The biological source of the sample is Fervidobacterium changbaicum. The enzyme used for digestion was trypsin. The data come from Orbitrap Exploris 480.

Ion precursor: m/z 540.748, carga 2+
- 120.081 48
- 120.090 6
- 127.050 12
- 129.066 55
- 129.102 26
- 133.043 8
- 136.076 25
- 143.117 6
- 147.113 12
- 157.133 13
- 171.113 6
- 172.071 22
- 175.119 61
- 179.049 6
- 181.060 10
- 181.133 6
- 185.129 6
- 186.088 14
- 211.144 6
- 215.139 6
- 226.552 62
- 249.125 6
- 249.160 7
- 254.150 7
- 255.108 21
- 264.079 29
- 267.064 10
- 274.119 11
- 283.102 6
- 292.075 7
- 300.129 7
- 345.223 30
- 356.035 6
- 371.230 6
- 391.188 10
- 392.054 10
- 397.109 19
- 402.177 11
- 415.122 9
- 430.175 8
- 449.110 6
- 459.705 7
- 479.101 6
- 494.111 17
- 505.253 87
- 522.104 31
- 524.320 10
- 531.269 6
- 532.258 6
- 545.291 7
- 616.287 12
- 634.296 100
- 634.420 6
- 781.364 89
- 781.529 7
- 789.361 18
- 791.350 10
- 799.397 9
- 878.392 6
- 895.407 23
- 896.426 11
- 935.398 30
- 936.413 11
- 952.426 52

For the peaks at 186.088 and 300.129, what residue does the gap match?
The peaks are 114.041 apart, matching asparagine (N) with residue mass 114.043.

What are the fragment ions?
y1 = 175.12; y3 = 345.22; y4 = 505.25; y5 = 634.30; y6 = 781.36; y6²⁺ = 391.19; y7 = 895.41; y8 = 952.43; b2 = 129.07; b3 = 186.09; b4 = 300.13; y5-H2O = 616.29; y8-NH3 = 935.40; b4-NH3 = 283.10; b5-NH3 = 430.18; internal-GI-CO = 143.12; internal-GI = 171.11; internal-GN = 172.07; Imm-F = 120.08; Imm-C(cam) = 133.04

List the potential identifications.
GAGNFEC(cam)GIR (99%)

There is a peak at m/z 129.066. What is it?
m/z: 129.066 | Ion: b2 | Description: the first 2 residues (GA), charge 1+

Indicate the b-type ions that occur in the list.
b2, b3 and b4.

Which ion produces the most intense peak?
You are looking at y5 at m/z 634.296, which corresponds to the last 5 residues (ECGIR), charge 1+.